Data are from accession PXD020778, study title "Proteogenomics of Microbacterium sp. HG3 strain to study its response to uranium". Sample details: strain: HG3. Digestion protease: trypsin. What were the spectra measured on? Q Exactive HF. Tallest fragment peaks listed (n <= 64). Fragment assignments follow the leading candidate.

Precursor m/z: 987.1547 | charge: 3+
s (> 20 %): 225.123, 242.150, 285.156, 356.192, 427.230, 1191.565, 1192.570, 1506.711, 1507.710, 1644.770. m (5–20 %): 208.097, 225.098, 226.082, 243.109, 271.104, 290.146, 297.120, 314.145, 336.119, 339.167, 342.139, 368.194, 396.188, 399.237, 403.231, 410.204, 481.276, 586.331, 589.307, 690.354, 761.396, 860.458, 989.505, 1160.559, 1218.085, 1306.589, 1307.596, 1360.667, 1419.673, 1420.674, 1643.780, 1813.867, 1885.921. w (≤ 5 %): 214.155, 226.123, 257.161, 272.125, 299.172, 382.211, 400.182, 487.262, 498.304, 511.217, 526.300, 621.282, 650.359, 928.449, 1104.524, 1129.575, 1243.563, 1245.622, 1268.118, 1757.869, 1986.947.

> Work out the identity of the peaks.
a(2)+ = 214.155, internal HS = 225.098, b(2)-NH3+ = 225.123, b(2)-NH3+ isotope = 226.123, b(2)+ = 242.150, internal QN = 243.109, internal NAV = 285.156, y(2)+ = 290.146, internal QNA = 314.145, internal DYG = 336.119, b(3)-NH3+ = 339.167, b(3)+ = 356.192, a(4)+ = 399.237, internal NAVD = 400.182, y(3)+ = 403.231, b(4)-NH3+ = 410.204, b(4)+ = 427.230, a(5)+ = 498.304, b(5)+ = 526.300, y(4)+ = 589.307, y(5)+ = 690.354, y(6)+ = 761.396, y(7)+ = 860.458, b(18)++ = 928.449, y(8)+ = 989.505, y(9)+ = 1104.524, y(10)+ = 1191.565, y(10)+ isotope = 1192.570, y(11)+ = 1306.589, y(11)+ isotope = 1307.596, y(12)+ = 1419.673, y(12)+ isotope = 1420.674, y(13)+ = 1506.711, y(13)+ isotope = 1507.710, y(14)+ = 1643.780, y(16)+ = 1813.867

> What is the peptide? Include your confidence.
LQNAVDYGLTAGIHSLDSDEVATWLDR
Certainty: high
Also possible: none

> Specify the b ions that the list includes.
b2, b3, b4, b5 and b18.

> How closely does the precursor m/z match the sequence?
A theoretical m/z of 987.1526 puts the error at +2.1 ppm.